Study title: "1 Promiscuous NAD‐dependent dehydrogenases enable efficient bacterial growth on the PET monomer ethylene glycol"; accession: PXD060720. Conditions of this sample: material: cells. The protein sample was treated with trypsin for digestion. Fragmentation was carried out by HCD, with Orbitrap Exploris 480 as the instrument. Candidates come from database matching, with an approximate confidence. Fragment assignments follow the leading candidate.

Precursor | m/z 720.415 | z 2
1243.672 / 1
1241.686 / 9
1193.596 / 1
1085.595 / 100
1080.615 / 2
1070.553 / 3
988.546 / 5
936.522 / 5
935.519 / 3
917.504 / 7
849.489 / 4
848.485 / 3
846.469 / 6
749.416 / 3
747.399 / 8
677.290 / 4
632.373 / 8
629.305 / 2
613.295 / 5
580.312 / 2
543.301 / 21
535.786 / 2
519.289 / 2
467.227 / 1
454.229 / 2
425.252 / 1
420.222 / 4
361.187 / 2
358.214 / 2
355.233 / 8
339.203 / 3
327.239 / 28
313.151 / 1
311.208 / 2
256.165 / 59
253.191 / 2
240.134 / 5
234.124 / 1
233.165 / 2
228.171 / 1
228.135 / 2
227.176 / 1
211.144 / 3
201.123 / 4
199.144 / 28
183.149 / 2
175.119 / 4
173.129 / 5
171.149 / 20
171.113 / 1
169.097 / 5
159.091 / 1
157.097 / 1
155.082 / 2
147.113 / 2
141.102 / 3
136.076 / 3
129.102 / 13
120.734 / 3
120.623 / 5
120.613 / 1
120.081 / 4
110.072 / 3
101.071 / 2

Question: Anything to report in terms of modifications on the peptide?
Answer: No, none to report.

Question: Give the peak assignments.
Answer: {"y1": 175.12, "y4": 420.22, "y5": 519.29, "y6": 632.37, "y7": 747.40, "y8": 846.47, "y9": 917.50, "y10": 988.55, "y11": 1085.60, "y11^2": 543.30, "y13": 1241.69, "b2": 199.14, "b3": 256.17, "b4": 355.23, "a2": 171.15, "a3": 228.17, "a4": 327.24, "internal VG-CO": 129.10, "internal PA-CO": 141.10, "internal VG": 157.10, "internal PA": 169.10, "internal AV": 171.11, "internal VT-CO": 173.13, "internal VT": 201.12, "internal PAA": 240.13, "internal VPAA": 339.20, "internal PAAVD": 454.23}

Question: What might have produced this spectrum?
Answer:
* VVGVPAAVDLVTSGR, very high, 99%